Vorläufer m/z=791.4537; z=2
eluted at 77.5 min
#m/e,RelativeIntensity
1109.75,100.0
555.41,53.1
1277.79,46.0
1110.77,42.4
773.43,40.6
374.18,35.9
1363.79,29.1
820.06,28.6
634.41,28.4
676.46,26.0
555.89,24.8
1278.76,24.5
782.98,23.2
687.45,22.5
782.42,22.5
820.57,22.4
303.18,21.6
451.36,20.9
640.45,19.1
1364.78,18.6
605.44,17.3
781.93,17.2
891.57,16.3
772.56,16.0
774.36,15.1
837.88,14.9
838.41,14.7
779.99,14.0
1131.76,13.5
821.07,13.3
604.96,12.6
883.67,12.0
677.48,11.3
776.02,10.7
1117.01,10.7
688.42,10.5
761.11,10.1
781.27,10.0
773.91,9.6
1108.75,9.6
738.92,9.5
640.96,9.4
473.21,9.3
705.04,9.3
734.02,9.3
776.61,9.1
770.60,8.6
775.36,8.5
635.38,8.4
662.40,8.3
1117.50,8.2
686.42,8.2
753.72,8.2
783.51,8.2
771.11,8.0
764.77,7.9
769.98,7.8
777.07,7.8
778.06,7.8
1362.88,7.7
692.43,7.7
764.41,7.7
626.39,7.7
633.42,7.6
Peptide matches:
#1 (+42.01)-MEAVPEK(+304.21)K(+304.21) (prob. 0.99)
Elemental formula: C56[13C]14H120N16[15N]2O20S; Monoisotopic mass: 1580.9057 Da; Error: -8.1 ppm; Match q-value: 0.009; Measured neutral mass: 1580.893 Da; Residues whose order the peaks leave open: P5-E6
Peak annotations: y1 451.36, y2 883.67, y4 1109.75, y4^2 555.41, y5^2 604.96, y6^2 640.45, y7^2 705.04, b2 303.18, b3 374.18, b4 473.21, b7 1131.76, p-H2O^2 782.42, y4 isotope 1110.77

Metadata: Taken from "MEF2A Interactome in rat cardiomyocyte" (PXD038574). Species of origin: Rattus norvegicus. Sample conditions: strain: Sprague Dawley; material: primary neonatal cardiomyocytes; treatment: anti-Flag immunoprecipitation; medium: DMEM/F12 with 10% fetal bovine serum; mixed conditions: 3 Flag-MEF2A transfected and 3 non-transfected control IPs. Cleaved with trypsin. Instrument and fragmentation method: Orbitrap Fusion, CID. Fragment masses are of low resolution, good to about 0.5 m/z.